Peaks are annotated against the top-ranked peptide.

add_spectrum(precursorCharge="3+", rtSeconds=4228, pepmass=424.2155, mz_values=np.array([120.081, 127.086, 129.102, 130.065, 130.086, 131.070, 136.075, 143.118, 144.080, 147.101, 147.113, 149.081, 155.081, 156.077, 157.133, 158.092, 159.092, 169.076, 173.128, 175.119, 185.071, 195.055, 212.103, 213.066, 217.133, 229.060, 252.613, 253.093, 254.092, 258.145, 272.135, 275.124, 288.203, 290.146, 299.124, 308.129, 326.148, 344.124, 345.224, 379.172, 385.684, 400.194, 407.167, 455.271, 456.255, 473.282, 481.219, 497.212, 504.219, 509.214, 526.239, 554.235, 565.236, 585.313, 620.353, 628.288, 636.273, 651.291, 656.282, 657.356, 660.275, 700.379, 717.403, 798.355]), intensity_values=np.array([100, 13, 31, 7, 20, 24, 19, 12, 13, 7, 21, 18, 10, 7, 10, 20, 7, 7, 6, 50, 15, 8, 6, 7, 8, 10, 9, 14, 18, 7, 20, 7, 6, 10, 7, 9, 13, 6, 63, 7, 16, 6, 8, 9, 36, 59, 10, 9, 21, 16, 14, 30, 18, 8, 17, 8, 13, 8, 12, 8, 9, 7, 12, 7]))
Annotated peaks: 175.119 y1 +R, 288.203 y2 +L, 345.224 y3 +G, 473.282 y4 +Q, 620.353 y5 +F, 717.403 y6 +P, 155.081 b2 +GP, 407.167 b4 +DH, 554.235 b5 +F, 651.291 b6 +P, 326.148 b6++, 798.355 b7 +F, 158.092 y1-NH3, 455.271 y4-H2O, 456.255 y4-NH3, 700.379 y6-NH3, 127.086 a2, 379.172 a4, 526.239 a5, 253.093 int(DH), 497.212 int(PDHF), 120.081 imm(F)
Candidates, best first:
- GPDHFPFQGLR: confident
Molecular formula: C59H83N17O15; Theoretical neutral mass: 1269.6255 Da; Matched intensity: 51%; Backbone bonds with an ion: 8 of 10; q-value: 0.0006; Measured neutral mass: 1269.625 Da

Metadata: The biological source of the sample is Marchantia polymorpha. For digestion, trypsin was used. The fragmentation method was HCD, and the measurements were made on Orbitrap Exploris 480.